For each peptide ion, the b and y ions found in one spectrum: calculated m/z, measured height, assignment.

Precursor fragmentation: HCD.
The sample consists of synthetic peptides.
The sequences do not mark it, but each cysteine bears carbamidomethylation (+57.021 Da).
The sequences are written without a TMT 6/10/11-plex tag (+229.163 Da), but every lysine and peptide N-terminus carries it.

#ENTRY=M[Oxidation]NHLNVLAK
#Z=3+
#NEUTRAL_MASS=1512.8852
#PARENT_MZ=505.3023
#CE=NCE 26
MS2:
954.50	20 = b6
886.59	40 = y6
855.43	20 = b5
773.51	510 = y5
741.39	50 = b4
659.47	280 = y4
628.31	260 = b3
569.82	60 = b8^2
560.40	760 = y3
534.30	190 = b7^2
491.25	20 = b2
477.76	800 = b6^2
447.31	780 = y2
443.80	10 = y6^2
428.22	1000 = b5^2
376.28	250 = y1
371.20	340 = b4^2
314.66	410 = b3^2

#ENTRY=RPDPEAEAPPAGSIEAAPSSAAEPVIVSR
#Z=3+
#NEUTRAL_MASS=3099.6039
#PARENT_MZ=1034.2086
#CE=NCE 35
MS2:
1909.00	40 = y20
1888.96	30 = b17
1817.92	20 = b16
1811.95	20 = y19
1746.89	40 = b15
1740.91	30 = y18
1596.86	30 = y16
1504.76	70 = b13
1483.78	140 = y15
1417.73	30 = b12
1360.71	30 = b11
1354.73	170 = y14
1283.70	200 = y13
1212.66	1000 = y12
1192.62	20 = b9
1115.61	170 = y11
1095.56	380 = b8
1028.57	130 = y10
1024.53	290 = b7
1003.53	40 = y21^2
944.98	30 = b17^2
941.54	100 = y9
909.47	120 = b16^2
895.48	40 = b6
873.95	290 = b15^2
870.50	160 = y8
824.45	60 = b5
809.43	110 = b14^2
799.47	90 = y7
752.88	280 = b13^2
709.37	140 = b12^2
680.86	70 = b11^2
670.42	460 = y6
645.34	40 = b10^2
606.83	20 = y12^2
598.35	820 = b3
596.81	230 = b9^2
548.29	200 = b8^2
512.77	120 = b7^2
474.30	30 = y4
448.25	30 = b6^2
412.73	20 = b5^2
386.27	130 = b1
361.22	40 = y3
299.68	120 = b3^2
262.15	50 = y2
175.12	80 = y1

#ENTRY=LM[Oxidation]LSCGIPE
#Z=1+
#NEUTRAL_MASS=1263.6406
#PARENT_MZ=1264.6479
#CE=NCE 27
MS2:
1117.59	20 = b8
1020.54	1000 = b7
907.46	150 = b6
850.44	50 = b5
690.41	60 = b4
603.37	50 = b3
490.29	30 = b2
343.25	20 = b1